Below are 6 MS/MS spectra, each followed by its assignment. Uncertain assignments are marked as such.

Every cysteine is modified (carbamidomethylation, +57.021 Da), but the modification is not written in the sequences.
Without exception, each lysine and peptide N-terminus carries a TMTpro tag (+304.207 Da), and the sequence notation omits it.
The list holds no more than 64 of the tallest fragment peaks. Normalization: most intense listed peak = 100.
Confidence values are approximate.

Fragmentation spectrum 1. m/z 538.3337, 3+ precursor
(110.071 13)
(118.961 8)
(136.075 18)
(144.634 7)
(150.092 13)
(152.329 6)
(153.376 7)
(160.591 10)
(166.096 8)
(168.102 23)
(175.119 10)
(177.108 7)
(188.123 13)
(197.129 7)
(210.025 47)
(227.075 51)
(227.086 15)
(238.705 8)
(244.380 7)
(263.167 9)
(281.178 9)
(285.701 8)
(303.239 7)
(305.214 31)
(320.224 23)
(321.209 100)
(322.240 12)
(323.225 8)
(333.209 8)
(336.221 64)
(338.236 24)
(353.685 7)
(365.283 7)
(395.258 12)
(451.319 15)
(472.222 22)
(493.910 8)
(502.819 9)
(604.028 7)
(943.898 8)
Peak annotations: no assignments
Best hit: no reliable match

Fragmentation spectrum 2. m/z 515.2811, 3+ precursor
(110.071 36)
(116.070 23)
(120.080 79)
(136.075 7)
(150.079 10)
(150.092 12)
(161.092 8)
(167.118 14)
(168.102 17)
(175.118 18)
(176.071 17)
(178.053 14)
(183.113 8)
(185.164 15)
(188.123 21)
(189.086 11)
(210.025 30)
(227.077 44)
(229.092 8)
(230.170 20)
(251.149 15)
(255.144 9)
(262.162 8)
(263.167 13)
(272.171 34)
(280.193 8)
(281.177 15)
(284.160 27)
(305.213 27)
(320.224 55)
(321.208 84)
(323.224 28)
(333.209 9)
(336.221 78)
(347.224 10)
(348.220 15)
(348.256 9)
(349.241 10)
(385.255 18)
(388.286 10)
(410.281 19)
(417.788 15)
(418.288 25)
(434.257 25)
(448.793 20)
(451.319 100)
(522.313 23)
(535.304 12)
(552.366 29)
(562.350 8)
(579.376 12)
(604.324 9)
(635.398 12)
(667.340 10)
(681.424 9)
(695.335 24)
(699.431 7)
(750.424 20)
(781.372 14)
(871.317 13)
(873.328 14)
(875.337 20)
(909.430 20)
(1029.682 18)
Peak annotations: 451.319 y1 +K, 635.398 y3 +PS, 750.424 y4 +D, 434.257 b1 +E, 695.335 b3 +NM(ox), 909.430 b5 +VD, 667.340 a3, 305.213 tag ion
Best hit: ENM(ox)VDPSK
How sure: 0.60
Other candidates: other, probability 0.40

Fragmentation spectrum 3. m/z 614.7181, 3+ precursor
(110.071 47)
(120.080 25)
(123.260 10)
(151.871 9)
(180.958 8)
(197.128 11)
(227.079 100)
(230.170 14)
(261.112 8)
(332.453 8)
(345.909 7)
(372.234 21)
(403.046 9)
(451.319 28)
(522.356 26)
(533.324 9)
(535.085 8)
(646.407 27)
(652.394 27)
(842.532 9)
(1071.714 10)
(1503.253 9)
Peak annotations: no assignments
Best hit: no reliable match

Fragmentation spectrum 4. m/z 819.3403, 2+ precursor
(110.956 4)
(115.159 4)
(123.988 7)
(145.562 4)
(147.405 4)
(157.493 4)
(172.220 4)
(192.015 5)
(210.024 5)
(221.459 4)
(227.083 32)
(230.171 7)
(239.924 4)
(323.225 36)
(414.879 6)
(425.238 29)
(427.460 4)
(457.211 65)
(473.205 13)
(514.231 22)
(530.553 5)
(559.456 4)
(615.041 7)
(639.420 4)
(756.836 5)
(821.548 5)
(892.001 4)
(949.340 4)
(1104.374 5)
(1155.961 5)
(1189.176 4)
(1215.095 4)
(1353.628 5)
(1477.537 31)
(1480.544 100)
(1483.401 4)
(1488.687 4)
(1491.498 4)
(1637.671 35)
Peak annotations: no assignments
Best hit: unassigned

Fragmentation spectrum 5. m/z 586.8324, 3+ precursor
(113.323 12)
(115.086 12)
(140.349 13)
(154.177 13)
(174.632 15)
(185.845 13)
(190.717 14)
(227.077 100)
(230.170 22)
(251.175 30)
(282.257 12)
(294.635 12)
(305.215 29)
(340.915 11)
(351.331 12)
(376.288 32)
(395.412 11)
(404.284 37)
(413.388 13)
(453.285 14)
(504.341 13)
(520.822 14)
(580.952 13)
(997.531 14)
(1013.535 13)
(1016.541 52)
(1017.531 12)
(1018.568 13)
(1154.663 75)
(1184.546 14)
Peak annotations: no assignments
Best hit: no peptide assigned

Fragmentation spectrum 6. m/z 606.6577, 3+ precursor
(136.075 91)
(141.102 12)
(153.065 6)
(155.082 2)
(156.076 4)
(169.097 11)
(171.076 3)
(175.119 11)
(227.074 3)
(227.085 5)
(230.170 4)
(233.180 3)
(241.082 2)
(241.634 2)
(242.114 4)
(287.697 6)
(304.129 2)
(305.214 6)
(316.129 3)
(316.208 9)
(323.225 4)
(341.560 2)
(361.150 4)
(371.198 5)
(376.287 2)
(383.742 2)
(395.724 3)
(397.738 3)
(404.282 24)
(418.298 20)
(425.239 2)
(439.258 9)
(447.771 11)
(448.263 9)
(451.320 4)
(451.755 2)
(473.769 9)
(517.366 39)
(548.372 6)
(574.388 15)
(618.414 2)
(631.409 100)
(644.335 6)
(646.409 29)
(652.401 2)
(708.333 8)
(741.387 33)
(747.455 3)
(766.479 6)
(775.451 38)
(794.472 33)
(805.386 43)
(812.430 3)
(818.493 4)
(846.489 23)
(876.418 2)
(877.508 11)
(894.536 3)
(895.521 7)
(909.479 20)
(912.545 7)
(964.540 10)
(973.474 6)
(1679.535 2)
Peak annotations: no assignments
Best hit: unknown

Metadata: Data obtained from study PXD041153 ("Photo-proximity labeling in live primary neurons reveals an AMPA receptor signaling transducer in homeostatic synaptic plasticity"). In terms of species, the sample is from Rattus norvegicus. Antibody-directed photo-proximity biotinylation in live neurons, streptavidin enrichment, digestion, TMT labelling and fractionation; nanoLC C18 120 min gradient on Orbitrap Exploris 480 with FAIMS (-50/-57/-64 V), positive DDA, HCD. The peptides result from digestion with trypsin. Spectra were acquired on Orbitrap Exploris 480. Fragment m/z values are singly charged equivalents where a charge could be assigned, and as recorded otherwise.